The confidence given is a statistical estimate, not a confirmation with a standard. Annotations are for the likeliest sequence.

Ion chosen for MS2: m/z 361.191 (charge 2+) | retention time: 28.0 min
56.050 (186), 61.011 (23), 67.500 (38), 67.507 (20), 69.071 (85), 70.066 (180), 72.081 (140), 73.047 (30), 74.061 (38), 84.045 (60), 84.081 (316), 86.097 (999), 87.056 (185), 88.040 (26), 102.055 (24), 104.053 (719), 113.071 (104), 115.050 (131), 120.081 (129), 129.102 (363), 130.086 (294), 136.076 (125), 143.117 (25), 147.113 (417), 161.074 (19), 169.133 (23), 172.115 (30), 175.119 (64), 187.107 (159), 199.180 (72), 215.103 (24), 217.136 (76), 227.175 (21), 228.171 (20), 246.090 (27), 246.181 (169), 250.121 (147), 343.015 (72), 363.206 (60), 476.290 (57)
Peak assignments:
* 147.113 = y1
* 250.121 = y2
* 363.206 = y3
* 476.290 = y4
* 115.050 = b2
* 246.090 = b3
* 129.102 = y1-H2O
* 130.086 = y1-NH3
* 87.056 = a2
* 199.180 = int(IL-CO)
* 227.175 = int(IL)
* 84.081 = immonium K-NH3
* 86.097 = immonium L/I
* 104.053 = immonium M
Top hit: GGMILCK (prob. 99%)
PTMs: none | Chemical formula: C30H56N8O8S2 | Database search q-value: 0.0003 | Source protein: Serine hydroxymethyltransferase (glyA, A0A0B6AKH7) | Location: 234-240 | Residues the ladder does not order: none

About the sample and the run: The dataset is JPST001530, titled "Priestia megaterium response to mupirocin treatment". Taxonomy: Priestia megaterium NBRC 15308 = ATCC 14581. Recorded for this sample: strain: NBRC 15308 (ATCC 14581). The proteins underwent trypsin digestion. Measured on Q Exactive.